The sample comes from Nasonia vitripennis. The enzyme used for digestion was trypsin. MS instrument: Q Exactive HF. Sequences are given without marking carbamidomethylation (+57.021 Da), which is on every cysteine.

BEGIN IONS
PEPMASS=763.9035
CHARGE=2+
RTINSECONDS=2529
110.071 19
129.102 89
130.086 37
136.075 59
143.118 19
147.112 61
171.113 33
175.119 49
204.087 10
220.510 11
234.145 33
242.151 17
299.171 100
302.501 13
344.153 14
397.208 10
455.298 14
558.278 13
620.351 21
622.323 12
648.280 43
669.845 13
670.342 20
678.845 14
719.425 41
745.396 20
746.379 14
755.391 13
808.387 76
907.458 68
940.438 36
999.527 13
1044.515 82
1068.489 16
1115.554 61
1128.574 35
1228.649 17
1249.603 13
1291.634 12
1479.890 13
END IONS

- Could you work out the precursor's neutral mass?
  The expression (m/z − 1.00728) × 2 evaluates to 1525.792 Da.

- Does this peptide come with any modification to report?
  No, nothing to report.

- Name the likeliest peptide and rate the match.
  GIQLAHVGECTTLK (confidence 99%)

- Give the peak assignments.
  y1 at 147.112 | y5 at 622.323 | y7 at 808.387 | y8 at 907.458 | y9 at 1044.515 | y10 at 1115.554 | y10++ at 558.278 | y11 at 1228.649 | y12++ at 678.845 | b2 at 171.113 | b3 at 299.171 | b6 at 620.351 | b7 at 719.425 | y1-H2O at 129.102 | y1-NH3 at 130.086 | y12-H2O++ at 669.845 | y12-NH3++ at 670.342 | b12-H2O at 1249.603 | a2 at 143.118 | precursor-NH3++ at 755.391 | int(IQ) at 242.151 | imm(H) at 110.071